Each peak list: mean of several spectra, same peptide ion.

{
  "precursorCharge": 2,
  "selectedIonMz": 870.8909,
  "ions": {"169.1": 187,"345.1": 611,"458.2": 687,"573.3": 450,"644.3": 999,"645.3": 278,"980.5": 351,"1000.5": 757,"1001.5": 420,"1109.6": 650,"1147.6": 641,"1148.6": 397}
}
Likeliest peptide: SDEDM[+15.9949]FENIADIIGR (90%)
Modifications: oxidation on M5; Theoretical neutral mass: 1739.7672 Da; Matched intensity: 82%
Labelled peaks:
* 345.1 = y3
* 458.2 = y4
* 573.3 = y5
* 644.3 = y6
* 645.3 = y6 iso1
* 1000.5 = y9
* 1001.5 = y9 iso1
* 1147.6 = y10
* 1148.6 = y10 iso1

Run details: The sample was taken from Zea mays. Peptides were fragmented with HCD. Low-resolution MS/MS; allow 0.5 m/z on fragment masses.